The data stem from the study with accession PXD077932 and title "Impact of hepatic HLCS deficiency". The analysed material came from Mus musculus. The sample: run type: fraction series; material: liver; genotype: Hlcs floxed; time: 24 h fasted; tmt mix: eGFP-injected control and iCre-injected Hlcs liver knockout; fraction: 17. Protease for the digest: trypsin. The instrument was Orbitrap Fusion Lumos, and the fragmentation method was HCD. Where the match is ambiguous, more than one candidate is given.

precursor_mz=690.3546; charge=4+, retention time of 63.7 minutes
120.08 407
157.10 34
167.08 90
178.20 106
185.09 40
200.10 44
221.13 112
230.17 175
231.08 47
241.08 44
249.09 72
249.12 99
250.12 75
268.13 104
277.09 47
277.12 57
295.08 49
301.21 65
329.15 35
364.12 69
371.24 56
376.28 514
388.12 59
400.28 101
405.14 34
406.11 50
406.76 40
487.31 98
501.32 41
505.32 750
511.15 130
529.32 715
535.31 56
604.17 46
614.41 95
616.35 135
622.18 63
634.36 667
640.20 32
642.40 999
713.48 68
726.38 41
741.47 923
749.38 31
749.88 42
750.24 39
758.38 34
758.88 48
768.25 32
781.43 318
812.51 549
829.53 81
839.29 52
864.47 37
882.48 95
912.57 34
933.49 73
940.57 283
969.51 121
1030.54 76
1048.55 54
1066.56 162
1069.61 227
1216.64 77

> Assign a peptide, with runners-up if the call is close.
1. [+229.1629]-AVEIVAQEM[+15.9949]M[+15.9949]TDLPSTFEEK[+229.1629]: confident

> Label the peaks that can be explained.
m/z 642.40: b4
m/z 741.47: b5
m/z 505.32: y2
m/z 529.32: b3
m/z 634.36: y3
m/z 812.51: b6
m/z 376.28: y1
m/z 120.08: immonium F
m/z 781.43: y4
m/z 940.57: b7
m/z 1069.61: b8
m/z 230.17: tag ion
m/z 1066.56: y7
m/z 616.35: y3-H2O
m/z 511.15: int(M[+15.9949]M[+15.9949]TD)
m/z 969.51: y6
m/z 221.13: int(TF-CO)
m/z 400.28: b2
m/z 249.12: int(TF)
m/z 487.31: y2-H2O
m/z 614.41: a4
m/z 882.48: y5
m/z 167.08: int(PS-H2O)
m/z 1216.64: b9
m/z 249.09: int(M[+15.9949]T)
m/z 364.12: int(M[+15.9949]TD)
m/z 713.48: a5
m/z 301.21: b1
m/z 277.12: int(FE)
m/z 1048.55: y7-H2O
m/z 295.08: int(M[+15.9949]M[+15.9949])
m/z 277.09: int(EM[+15.9949])
m/z 231.08: int(M[+15.9949]T-H2O)
m/z 200.10: int(AQ)
m/z 501.32: a3
m/z 185.09: int(PS)
m/z 864.47: y5-H2O
m/z 329.15: int(AQE)
m/z 912.57: a7
m/z 405.14: int(QEM[+15.9949])
m/z 157.10: int(PS-CO)

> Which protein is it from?
Sterol carrier protein 2 (Scp2, P32020), residues 251 to 270.

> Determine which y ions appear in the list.
y1, y2, y3, y4, y5, y6 and y7.

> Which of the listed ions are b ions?
b1, b2, b3, b4, b5, b6, b7, b8 and b9.